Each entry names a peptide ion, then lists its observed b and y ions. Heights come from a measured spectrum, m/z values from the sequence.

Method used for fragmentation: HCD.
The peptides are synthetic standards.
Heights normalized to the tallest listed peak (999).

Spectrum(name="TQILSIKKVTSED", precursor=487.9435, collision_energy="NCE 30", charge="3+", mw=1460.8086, masses=np.array([134.0448, 230.1135, 263.0874, 343.1976, 350.1194, 403.7163, 451.1671, 460.2584, 503.7744, 560.3164, 616.8585, 678.3304, 680.8878, 806.4254, 919.5095, 1006.5415, 1119.6256]), heights=np.array([360, 629, 40, 100, 40, 30, 30, 60, 250, 350, 999, 100, 260, 140, 50, 170, 40]), annotation=["y1+", "b2+", "y2+", "b3+", "y3+", "y7++", "y4+", "y8++", "y9++", "y10++", "y11++", "y6+", "y12++", "y7+", "y8+", "y9+", "y10+"])

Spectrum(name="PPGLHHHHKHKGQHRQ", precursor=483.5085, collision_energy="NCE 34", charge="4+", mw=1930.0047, masses=np.array([147.0764, 195.1128, 252.1343, 303.1775, 377.2094, 385.8796, 431.5659, 440.2365, 445.7388, 455.2463, 477.2522, 502.2773, 509.7863, 521.2781, 522.9385, 560.6332, 568.2950, 578.3157, 579.6403, 611.9913, 625.3165, 639.3362, 646.8452, 715.3747, 753.4114, 776.3951, 783.9041, 890.4703, 1018.5653, 1155.6243]), heights=np.array([160, 30, 30, 70, 200, 90, 100, 90, 370, 50, 80, 110, 180, 30, 140, 70, 130, 300, 230, 999, 629, 130, 300, 220, 390, 60, 90, 260, 90, 50]), annotation=["y1+", "b2+", "b3+", "y2+", "y6++", "y9+++", "y10+++", "y3+", "y7++", "b12+++", "y11+++", "b5+", "y8++", "b9++", "y12+++", "y13+++", "y4+", "y9++", "y14+++", "y15+++", "y5+", "b6+", "y10++", "y11++", "y6+", "b7+", "y12++", "y7+", "y8+", "y9+"])

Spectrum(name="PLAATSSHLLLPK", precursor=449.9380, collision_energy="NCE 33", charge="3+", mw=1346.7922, masses=np.array([147.1128, 211.1441, 244.1656, 282.1812, 353.2183, 357.2496, 360.7420, 383.1981, 404.2580, 439.7402, 447.7740, 454.2660, 470.3337, 496.2822, 498.2979, 533.8164, 541.2980, 569.3350, 583.4178, 625.8770, 628.3301, 720.4767, 765.3890, 807.5087, 878.4730, 991.5571, 995.5884, 1066.6255, 1137.6626]), heights=np.array([200, 300, 999, 100, 40, 130, 80, 310, 40, 300, 70, 20, 80, 80, 150, 110, 10, 150, 100, 40, 20, 70, 70, 60, 40, 20, 90, 50, 20]), annotation=["y1+", "b2+", "y2+", "b3+", "b4+", "y3+", "y6++", "b8++", "y7++", "b9++", "y8++", "b5+", "y4+", "b10++", "y9++", "y10++", "b6+", "y11++", "y5+", "y12++", "b7+", "y6+", "b8+", "y7+", "b9+", "b10+", "y9+", "y10+", "y11+"])

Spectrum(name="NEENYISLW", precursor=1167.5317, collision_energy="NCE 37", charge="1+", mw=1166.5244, masses=np.array([205.0972, 244.0928, 318.1812, 373.1354, 487.1783, 650.2416]), heights=np.array([100, 999, 40, 589, 270, 300]), annotation=["y1+", "b2+", "y2+", "b3+", "b4+", "b5+"])

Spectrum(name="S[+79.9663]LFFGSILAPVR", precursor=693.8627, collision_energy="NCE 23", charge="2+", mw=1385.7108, masses=np.array([175.1190, 281.0897, 371.2401, 428.1581, 442.2773, 553.8215, 555.3613, 575.2265, 668.4454, 755.4774, 812.4988, 959.5673, 1106.6357]), heights=np.array([40, 120, 470, 649, 440, 120, 410, 70, 140, 170, 879, 999, 120]), annotation=["y1+", "b2+", "y3+", "b3+", "y4+", "y10++", "y5+", "b4+", "y6+", "y7+", "y8+", "y9+", "y10+"])

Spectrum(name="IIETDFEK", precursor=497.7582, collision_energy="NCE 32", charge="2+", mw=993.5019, masses=np.array([147.1128, 227.1754, 276.1554, 423.2238, 441.2162, 538.2507, 639.2985, 768.3410, 881.4251]), heights=np.array([160, 220, 140, 220, 70, 110, 300, 999, 400]), annotation=["y1+", "b2+", "y2+", "y3+", "y7++", "y4+", "y5+", "y6+", "y7+"])

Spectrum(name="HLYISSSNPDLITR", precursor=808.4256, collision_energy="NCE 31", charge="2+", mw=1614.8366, masses=np.array([175.1190, 251.1503, 276.1666, 389.2507, 414.2136, 502.3347, 527.2977, 614.3297, 714.4145, 828.4574, 902.4366, 915.4894, 1002.5214, 1089.5535, 1114.5164, 1202.6376, 1365.7009, 1478.7849]), heights=np.array([70, 839, 40, 30, 260, 240, 80, 20, 90, 40, 20, 90, 190, 480, 30, 380, 999, 170]), annotation=["y1+", "b2+", "y2+", "y3+", "b3+", "y4+", "b4+", "b5+", "y6+", "y7+", "b8+", "y8+", "y9+", "y10+", "b10+", "y11+", "y12+", "y13+"])

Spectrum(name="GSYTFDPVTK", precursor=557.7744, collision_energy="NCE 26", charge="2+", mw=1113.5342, masses=np.array([145.0608, 147.1128, 248.1605, 308.1241, 404.2160, 409.1718, 444.2816, 485.7477, 559.3086, 671.2672, 706.3770, 807.4247, 867.3883, 968.4360, 970.4880]), heights=np.array([70, 50, 110, 70, 30, 150, 480, 190, 280, 10, 889, 999, 10, 20, 190]), annotation=["b2+", "y1+", "y2+", "b3+", "y7++", "b4+", "y4+", "y8++", "y5+", "b6+", "y6+", "y7+", "b8+", "b9+", "y8+"])

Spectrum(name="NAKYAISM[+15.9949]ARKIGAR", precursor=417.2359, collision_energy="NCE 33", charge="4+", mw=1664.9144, masses=np.array([175.1190, 186.0873, 246.1561, 303.1775, 314.1823, 335.8589, 350.7325, 373.5536, 386.2510, 397.2326, 416.2616, 417.5606, 451.5871, 459.7687, 477.2456, 494.2854, 503.2847, 517.9645, 544.3566, 548.2827, 559.8268, 595.3453, 661.3668, 676.8770]), heights=np.array([205, 41, 14, 164, 41, 68, 27, 27, 233, 41, 55, 27, 14, 192, 96, 137, 999, 27, 55, 520, 233, 260, 14, 164]), annotation=["y1+", "b2+", "y2+", "y3+", "b3+", "y9+++", "y6++", "y10+++", "y7++", "y11+++", "y4+", "b11+++", "y12+++", "y8++", "b4+", "y13+++", "y9++", "y14+++", "y5+", "b5+", "y10++", "y11++", "b6+", "y12++"])

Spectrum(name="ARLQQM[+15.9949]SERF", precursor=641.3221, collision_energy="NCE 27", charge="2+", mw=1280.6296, masses=np.array([166.0863, 228.1455, 322.1874, 451.2299, 469.2881, 527.7529, 538.2620, 558.7826, 597.3467, 685.2974, 744.3821, 813.3560, 941.4146, 960.4567, 1054.4987]), heights=np.array([130, 200, 649, 160, 200, 180, 150, 999, 150, 210, 170, 230, 130, 539, 260]), annotation=["y1+", "b2+", "y2+", "y3+", "b4+", "y8++", "y4+", "b9++", "b5+", "y5+", "b6+", "y6+", "y7+", "b8+", "y8+"])

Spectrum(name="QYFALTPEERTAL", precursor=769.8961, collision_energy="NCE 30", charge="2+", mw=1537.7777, masses=np.array([132.1019, 292.1292, 408.2165, 439.1976, 458.7404, 460.2878, 510.2347, 589.3304, 623.3188, 704.3488, 718.3730, 724.3665, 815.4258, 916.4734, 1029.5575, 1100.5946, 1247.6631, 1410.7263]), heights=np.array([20, 230, 70, 220, 30, 50, 100, 120, 30, 20, 20, 20, 999, 619, 310, 290, 380, 20]), annotation=["y1+", "b2+", "y7++", "b3+", "y8++", "y4+", "b4+", "y5+", "b5+", "b12++", "y6+", "b6+", "y7+", "y8+", "y9+", "y10+", "y11+", "y12+"])

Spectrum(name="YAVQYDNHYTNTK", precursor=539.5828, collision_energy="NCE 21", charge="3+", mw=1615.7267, masses=np.array([147.1128, 235.1077, 334.1761, 382.1903, 439.2118, 462.2347, 463.2511, 496.7253, 578.2569, 626.3144, 642.2862, 691.8204, 727.3389, 1155.5065]), heights=np.array([10, 679, 100, 10, 80, 60, 20, 50, 260, 20, 370, 999, 320, 10]), annotation=["y1+", "b2+", "b3+", "y6++", "y7++", "b4+", "y4+", "y8++", "y9++", "y5+", "y10++", "y11++", "y12++", "y9+"])

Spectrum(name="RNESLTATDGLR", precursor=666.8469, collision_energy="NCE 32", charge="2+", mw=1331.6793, masses=np.array([175.1190, 345.2245, 400.1939, 933.5000, 988.4694, 1045.4908, 1158.5750, 1176.5854]), heights=np.array([250, 999, 100, 100, 549, 100, 50, 100]), annotation=["y1+", "y3+", "b3+", "y9+", "b9+", "b10+", "b11+", "y11+"])